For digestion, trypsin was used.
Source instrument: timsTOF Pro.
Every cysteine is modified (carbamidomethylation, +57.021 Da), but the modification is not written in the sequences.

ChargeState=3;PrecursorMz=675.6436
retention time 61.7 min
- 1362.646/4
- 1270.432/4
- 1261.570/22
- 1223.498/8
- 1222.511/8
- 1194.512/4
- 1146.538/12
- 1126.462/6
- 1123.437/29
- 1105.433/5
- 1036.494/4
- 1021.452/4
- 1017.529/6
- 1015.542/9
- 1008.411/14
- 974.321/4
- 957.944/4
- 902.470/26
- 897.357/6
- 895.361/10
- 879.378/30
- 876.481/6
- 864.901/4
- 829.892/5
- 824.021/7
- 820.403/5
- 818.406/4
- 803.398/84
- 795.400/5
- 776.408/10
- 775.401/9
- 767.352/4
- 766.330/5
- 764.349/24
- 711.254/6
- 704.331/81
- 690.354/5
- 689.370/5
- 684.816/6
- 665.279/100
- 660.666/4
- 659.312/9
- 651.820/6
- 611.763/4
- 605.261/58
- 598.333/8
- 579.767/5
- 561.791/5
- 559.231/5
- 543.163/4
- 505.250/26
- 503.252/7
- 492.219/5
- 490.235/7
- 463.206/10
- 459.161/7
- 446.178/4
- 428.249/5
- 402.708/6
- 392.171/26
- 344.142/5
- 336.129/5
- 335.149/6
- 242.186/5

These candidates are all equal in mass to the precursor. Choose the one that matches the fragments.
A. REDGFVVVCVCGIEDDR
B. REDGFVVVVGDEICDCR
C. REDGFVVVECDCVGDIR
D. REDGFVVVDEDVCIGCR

REDGFVVVDEDVCIGCR, choice D.

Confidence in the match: very strong, 99%
Identified fragments: 665.279 = y5, 803.398 = b7, 704.331 = b6, 605.261 = b5, 879.378 = y7, 1123.437 = y9, 505.250 = y4, 902.470 = b8, 392.171 = y3, 764.349 = y6, 1261.570 = b11, 1008.411 = y8, 1146.538 = b10, 775.401 = a7, 1222.511 = y10, 335.149 = y2, 1105.433 = y9-H2O, 344.142 = int. VDE, 611.763 = y10 2+